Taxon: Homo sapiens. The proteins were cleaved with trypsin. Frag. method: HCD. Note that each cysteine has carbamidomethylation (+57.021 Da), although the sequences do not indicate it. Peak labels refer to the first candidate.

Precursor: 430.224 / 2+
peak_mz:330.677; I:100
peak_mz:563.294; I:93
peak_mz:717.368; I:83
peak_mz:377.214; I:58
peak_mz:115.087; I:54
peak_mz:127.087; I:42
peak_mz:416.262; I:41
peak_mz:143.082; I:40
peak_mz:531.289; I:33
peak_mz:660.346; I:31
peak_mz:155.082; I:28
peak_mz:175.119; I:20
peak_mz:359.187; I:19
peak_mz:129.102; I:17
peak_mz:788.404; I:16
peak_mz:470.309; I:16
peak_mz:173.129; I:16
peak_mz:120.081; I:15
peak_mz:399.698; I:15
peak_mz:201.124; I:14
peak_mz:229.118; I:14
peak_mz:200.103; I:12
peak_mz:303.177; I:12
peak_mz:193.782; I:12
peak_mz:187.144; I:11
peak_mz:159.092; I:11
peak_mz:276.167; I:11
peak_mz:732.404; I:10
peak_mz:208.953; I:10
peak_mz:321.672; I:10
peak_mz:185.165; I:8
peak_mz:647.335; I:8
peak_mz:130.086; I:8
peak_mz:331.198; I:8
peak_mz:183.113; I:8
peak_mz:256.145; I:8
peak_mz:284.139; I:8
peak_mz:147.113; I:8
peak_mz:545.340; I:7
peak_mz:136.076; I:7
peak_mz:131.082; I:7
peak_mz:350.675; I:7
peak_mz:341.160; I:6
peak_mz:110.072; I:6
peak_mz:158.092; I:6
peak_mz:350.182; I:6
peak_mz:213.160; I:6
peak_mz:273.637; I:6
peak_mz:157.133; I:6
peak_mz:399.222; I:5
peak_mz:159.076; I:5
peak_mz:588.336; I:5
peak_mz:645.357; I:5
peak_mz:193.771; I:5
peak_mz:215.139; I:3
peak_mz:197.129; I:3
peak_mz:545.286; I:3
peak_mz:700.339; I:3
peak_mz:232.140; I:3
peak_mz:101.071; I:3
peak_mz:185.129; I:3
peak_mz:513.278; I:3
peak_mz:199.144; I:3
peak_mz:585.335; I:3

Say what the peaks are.
175.119: y1 +R, 276.167: y2 +T, 377.214: y3 +T, 563.294: y4 +W, 660.346: y5 +P, 330.677: y5(2+), 717.368: y6 +G, 359.187: y6(2+), 788.404: y7 +A, 143.082: b2 +AA, 200.103: b3 +G, 158.092: y1-NH3, 545.286: y4-H2O, 273.637: y4-NH3(2+), 321.672: y5-H2O(2+), 700.339: y6-NH3, 350.182: y6-H2O(2+), 350.675: y6-NH3(2+), 115.087: a2, 127.087: GP-CO internal, 155.082: GP internal, 256.145: PW-CO internal, 284.139: PW internal, 341.160: GPW internal, 159.092: W immonium

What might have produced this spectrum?
AAGPWTTR
Estimated probability: 0.99

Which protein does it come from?
Dual oxidase 1 (DUOX1, Q9NRD9), residues 1338 to 1345.

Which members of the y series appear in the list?
y1, y2, y3, y4, y5, y6 and y7.

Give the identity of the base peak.
Assignment for m/z 330.677: y5(2+), i.e. the last 5 residues (PWTTR), charge 2+.

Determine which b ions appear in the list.
b2 and b3.